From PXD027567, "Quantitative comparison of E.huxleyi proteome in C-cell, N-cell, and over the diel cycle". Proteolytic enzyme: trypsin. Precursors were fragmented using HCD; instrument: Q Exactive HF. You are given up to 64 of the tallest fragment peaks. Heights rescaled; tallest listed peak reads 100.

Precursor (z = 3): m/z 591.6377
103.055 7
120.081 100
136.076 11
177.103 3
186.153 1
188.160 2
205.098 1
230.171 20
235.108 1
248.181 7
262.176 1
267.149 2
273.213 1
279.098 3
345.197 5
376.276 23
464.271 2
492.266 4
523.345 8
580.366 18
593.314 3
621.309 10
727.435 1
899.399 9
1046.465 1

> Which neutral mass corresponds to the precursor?
1771.891 Da = 3 × (m/z − 1.00728).

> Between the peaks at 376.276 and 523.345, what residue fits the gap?
Gap 147.069: phenylalanine (F), residue mass 147.068.

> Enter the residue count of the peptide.
It contains 10 residues.

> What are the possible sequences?
[+229.1629]-DFEYDFFGFK[+229.1629] (99%)

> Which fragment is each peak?
imm. F (120.081), imm. Y (136.076), internal FG-28 (177.103), internal FG (205.098), intact tag (230.171), y2^2 (262.176), internal YD (279.098), b1 (345.197), y1 (376.276), a2 (464.271), b2 (492.266), y2 (523.345), y3 (580.366), a3 (593.314), b3 (621.309), y4 (727.435), b5 (899.399), b6 (1046.465)

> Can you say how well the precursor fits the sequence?
m/z calculated: 591.6360. Resulting error: +2.8 ppm.

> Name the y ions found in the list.
y1, y2, y3 and y4.